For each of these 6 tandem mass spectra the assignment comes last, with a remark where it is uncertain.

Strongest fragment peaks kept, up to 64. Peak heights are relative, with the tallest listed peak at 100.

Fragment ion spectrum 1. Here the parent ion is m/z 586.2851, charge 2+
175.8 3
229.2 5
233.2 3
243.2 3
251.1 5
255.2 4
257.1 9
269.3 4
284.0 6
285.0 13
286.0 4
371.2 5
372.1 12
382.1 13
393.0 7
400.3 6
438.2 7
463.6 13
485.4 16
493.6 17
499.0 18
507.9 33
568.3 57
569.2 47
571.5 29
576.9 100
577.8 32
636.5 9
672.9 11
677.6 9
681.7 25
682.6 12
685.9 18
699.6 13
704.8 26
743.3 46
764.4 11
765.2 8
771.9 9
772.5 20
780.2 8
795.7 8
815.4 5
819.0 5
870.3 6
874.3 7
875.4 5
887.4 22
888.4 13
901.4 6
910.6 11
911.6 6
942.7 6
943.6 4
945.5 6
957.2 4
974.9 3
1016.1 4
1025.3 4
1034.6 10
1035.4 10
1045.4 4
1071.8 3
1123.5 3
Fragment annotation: a2 = 257.1 | a3 = 372.1 | b3-H2O = 382.1 | b3 = 400.3 | b4-H2O = 568.3 | precursor-H2O(2+) = 576.9 | y5 = 772.5 | y6 = 887.4 | y6+i = 888.4 | y7 = 1034.6
Match: HFDWLYER(+6) [high, 95%]
Chemical formula: C50[13C]6H72N14O14; Monoisotopic mass: 1170.5554 Da

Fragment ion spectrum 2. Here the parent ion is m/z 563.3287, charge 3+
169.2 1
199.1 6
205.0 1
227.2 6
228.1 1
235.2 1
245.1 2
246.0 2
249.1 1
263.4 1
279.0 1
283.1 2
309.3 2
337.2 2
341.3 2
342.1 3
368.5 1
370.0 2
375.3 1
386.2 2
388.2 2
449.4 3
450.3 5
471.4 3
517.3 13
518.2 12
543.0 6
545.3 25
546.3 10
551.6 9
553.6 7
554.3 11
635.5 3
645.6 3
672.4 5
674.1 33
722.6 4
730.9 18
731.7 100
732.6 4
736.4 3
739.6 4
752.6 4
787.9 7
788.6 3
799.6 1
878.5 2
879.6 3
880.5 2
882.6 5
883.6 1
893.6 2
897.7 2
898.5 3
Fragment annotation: b2 = 227.2 | b3 = 342.1 | y12(2+) = 674.1 | y13(2+) = 731.7 | y6 = 736.4 | y14(2+) = 787.9
Match: LLDPEDVAVQLPDK(+4)K(+4) [low, 50%] / another sequence or form [low, 50%]

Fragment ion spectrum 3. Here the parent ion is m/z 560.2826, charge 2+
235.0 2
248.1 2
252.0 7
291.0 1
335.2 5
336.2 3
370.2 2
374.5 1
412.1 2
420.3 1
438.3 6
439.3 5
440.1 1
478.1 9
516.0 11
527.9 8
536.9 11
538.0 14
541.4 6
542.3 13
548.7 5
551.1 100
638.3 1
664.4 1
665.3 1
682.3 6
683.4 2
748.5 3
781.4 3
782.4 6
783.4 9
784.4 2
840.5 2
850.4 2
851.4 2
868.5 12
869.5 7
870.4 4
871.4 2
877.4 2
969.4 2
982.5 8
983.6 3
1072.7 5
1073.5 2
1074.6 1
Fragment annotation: b2-NH3 = 235.0 | b2 = 252.0 | precursor-H2O(2+) = 551.1 | y7 = 781.4 | y8 = 868.5 | y8+i = 869.5 | y9 = 982.5 | y9+i = 983.6
Match: HNSVEDSVTK(+4) [high, 95%]
Chemical formula: C45H70[2H]4N14O19; Monoisotopic mass: 1118.5506 Da

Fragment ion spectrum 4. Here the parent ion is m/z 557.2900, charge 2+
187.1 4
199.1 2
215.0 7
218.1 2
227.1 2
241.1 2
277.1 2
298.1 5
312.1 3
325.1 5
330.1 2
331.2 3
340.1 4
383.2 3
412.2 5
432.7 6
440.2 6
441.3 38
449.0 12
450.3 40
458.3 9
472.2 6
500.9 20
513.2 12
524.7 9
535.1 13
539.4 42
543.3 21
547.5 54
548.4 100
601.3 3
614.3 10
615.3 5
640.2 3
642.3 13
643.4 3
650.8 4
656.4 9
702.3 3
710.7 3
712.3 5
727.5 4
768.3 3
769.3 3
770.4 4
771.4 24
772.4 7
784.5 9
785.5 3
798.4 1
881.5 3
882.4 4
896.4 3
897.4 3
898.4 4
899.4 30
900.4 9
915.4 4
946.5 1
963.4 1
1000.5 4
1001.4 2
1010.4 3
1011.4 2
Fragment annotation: a2 = 187.1 | b2 = 215.0 | y2 = 298.1 | b3-H2O = 325.1 | y3 = 412.2 | y7-H2O(2+) = 441.3 | y7(2+) = 450.3 | b4 = 472.2 | y8(2+) = 500.9 | y4 = 513.2 | precursor-H2O(2+) = 548.4 | b5 = 601.3 | y5 = 642.3 | y5+i = 643.4 | b6 = 702.3 | y6 = 771.4 | y6+i = 772.4 | b7-H2O = 798.4 | y7-H2O = 881.5 | y7-NH3 = 882.4 | y7 = 899.4 | y7+i = 900.4 | b8 = 963.4 | y8 = 1000.5 | y8+i = 1001.4
Match: LTQEETNFK(+4) [very high, 99%]
Chemical formula: C48H72[2H]4N12O18; Monoisotopic mass: 1112.5652 Da

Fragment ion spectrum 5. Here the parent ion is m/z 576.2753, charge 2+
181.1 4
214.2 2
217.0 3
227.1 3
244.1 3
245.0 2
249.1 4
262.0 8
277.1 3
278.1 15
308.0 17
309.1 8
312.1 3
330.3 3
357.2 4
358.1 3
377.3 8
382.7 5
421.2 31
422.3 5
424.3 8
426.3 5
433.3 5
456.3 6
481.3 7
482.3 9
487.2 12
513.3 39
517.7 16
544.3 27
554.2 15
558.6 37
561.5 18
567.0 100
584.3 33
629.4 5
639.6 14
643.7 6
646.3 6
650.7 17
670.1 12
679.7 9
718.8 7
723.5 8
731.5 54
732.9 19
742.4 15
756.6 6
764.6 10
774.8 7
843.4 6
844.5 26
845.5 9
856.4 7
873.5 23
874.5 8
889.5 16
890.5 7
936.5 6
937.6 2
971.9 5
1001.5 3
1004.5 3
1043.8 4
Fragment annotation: y1 = 181.1 | b2 = 308.0 | b3 = 421.2 | b3+i = 422.3 | y3 = 456.3 | y4 = 513.3 | precursor-H2O(2+) = 567.0 | y5 = 584.3 | y6 = 731.5 | b7 = 843.4 | y7 = 844.5 | y7+i = 845.5 | y8 = 1004.5
Match: M(ox)C(cam)LFAGFQR(+6) [very high, 99%]
Chemical formula: C44[13C]6H76N14O13S2; Monoisotopic mass: 1150.5359 Da

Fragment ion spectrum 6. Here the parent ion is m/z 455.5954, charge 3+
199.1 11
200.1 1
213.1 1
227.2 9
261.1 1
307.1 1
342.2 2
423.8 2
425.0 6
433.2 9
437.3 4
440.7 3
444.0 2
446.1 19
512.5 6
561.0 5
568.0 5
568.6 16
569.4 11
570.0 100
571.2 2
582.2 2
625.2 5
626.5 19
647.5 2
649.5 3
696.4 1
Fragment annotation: a2 = 199.1 | b2 = 227.2 | y9(2+) = 512.5 | y10-H2O(2+) = 561.0 | y10(2+) = 570.0 | y11(2+) = 626.5 | y5 = 649.5
Match: LLDSSTVTHLFK(+4) [high, 85%] / another sequence or form [very low, 15%]
Chemical formula: C62H97[2H]4N15O19; Monoisotopic mass: 1363.7649 Da

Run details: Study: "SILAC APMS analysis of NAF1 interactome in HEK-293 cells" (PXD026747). The sample comes from Homo sapiens. Affinity purification of GFP-tagged H/ACA RNP proteins (NAF1, NHP2, GAR1) from inducible HEK293 cells with SILAC labelling against control cells without the tagged protein. The aim is to map the interactome and the assembly intermediates of box H/ACA RNPs. Peptides were produced with trypsin as the protease. Instrument for these spectra: LTQ Orbitrap Elite. Fragment tolerance: 0.5 m/z.